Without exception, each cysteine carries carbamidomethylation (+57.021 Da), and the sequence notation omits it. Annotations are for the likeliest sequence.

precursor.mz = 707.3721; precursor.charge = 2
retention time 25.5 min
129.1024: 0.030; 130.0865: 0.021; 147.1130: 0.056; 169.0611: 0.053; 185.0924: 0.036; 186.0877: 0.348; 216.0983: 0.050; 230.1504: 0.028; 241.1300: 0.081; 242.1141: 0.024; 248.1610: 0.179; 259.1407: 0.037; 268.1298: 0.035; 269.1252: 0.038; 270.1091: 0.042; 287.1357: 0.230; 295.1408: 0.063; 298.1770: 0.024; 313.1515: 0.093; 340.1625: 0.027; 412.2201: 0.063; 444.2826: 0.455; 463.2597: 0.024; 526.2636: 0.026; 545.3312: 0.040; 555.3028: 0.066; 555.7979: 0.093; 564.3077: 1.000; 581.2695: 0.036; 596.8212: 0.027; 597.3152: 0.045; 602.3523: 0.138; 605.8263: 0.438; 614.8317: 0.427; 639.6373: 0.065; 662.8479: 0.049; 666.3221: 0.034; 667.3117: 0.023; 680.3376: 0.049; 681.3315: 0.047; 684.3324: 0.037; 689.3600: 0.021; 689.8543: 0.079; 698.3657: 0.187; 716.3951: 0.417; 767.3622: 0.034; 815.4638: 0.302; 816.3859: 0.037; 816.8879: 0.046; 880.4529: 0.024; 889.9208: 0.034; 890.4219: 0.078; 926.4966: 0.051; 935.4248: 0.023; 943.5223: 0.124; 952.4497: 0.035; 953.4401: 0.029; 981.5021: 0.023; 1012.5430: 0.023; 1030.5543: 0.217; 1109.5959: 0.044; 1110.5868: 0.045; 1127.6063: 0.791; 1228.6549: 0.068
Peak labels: 147.1130 (y1), 248.1610 (y2), 444.2826 (y4), 545.3312 (y5), 602.3523 (y6), 716.3951 (y7), 815.4638 (y8), 943.5223 (y9), 1030.5543 (y10), 1127.6063 (y11), 564.3077 (y11++), 1228.6549 (y12), 614.8317 (y12++), 186.0877 (b2), 287.1357 (b3), 129.1024 (y1-H2O), 130.0865 (y1-NH3), 230.1504 (y2-H2O), 926.4966 (y9-NH3), 463.2597 (y9-H2O++), 1012.5430 (y10-H2O), 1109.5959 (y11-H2O), 1110.5868 (y11-NH3), 555.3028 (y11-H2O++), 555.7979 (y11-NH3++), 605.8263 (y12-H2O++), 662.8479 (y13-H2O++), 169.0611 (b2-NH3), 269.1252 (b3-H2O), 270.1091 (b3-NH3), 581.2695 (b6-H2O), 680.3376 (b7-H2O), 952.4497 (b10-H2O), 953.4401 (b10-NH3), 259.1407 (a3), 698.3657 (prec-H2O++), 185.0924 (PS internal), 216.0983 (NT internal), 295.1408 (NTP-H2O internal), 298.1770 (TPV internal), 313.1515 (NTP internal), 412.2201 (PSQV internal), 526.2636 (PSQVN internal)
Leading candidate: ANTPSQVNGTPVTK [0.99]
Mods: none | Monoisotopic mass: 1412.7260 Da | Precursor mass error: +2.6 ppm | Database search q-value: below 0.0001 | Precursor neutral mass: 1412.730 Da | Residues the ladder does not order: A1-N2, P11-V12

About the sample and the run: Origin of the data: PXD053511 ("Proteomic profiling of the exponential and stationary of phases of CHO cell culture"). Sample from Cricetulus griseus. The sample: strain: CHO-K1GS (non-antibody producing); material: cell pellet; medium: CD FortiCHO with 4 mM L-glutamine; treatment: cycloheximide before harvest; dose: 100 µg/ml for 5 min; time: 96 h (exponential phase). Enzyme: trypsin. For these measurements the instrument was Orbitrap Eclipse and fragmentation was done by HCD.